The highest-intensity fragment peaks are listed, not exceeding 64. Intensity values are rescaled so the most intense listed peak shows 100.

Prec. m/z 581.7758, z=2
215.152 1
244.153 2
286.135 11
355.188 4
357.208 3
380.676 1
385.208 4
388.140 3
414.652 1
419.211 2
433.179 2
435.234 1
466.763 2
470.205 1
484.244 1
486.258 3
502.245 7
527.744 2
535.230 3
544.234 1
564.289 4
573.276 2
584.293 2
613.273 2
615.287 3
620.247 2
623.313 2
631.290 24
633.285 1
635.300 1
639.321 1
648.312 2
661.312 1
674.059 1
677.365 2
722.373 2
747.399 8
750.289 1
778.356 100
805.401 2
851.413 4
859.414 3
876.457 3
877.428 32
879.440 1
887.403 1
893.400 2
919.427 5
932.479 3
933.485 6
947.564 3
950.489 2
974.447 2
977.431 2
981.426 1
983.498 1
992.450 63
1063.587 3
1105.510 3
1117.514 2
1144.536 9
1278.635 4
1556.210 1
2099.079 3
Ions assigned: 502.245: y4 | 631.290: y5 | 778.356: y6 | 877.428: y7 | 992.450: y8 | 286.135: b3 | 385.208: b4 | 661.312: b6 | 355.188: y3-H2O | 484.244: y4-H2O | 613.273: y5-H2O | 380.676: y6-H2O^2+ | 859.414: y7-H2O | 974.447: y8-H2O | 357.208: a4 | 573.276: precursor-NH3^2+
Suggested sequence: GLDVFEEEPK
Estimated confidence: 99%
PTMs: none
Chemical formula: C52H79N11O19
Theoretical neutral mass: 1161.5554 Da
Cleavages seen: 5 of 9
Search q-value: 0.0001
Protein: Hydroxyphenylpyruvate reductase (PDIGIT_LOCUS14311, A0A9W4XUH6)
Position in protein: 270-279
Protein's organism: Periconia digitata
Neutral mass: 1161.537 Da
Cleavage: one end was not made by the enzyme
Residues the ladder does not order: G1-L2, E7-K10

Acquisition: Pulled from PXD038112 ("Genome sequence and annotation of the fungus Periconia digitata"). Taxon: Periconia digitata. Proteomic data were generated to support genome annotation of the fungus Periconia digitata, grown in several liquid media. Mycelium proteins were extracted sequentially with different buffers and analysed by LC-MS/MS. Sample details: strain: Y3 (CNCM I-4278); material: mycelium. Digestion enzyme: trypsin. The experiment used timsTOF Pro as its mass spectrometer.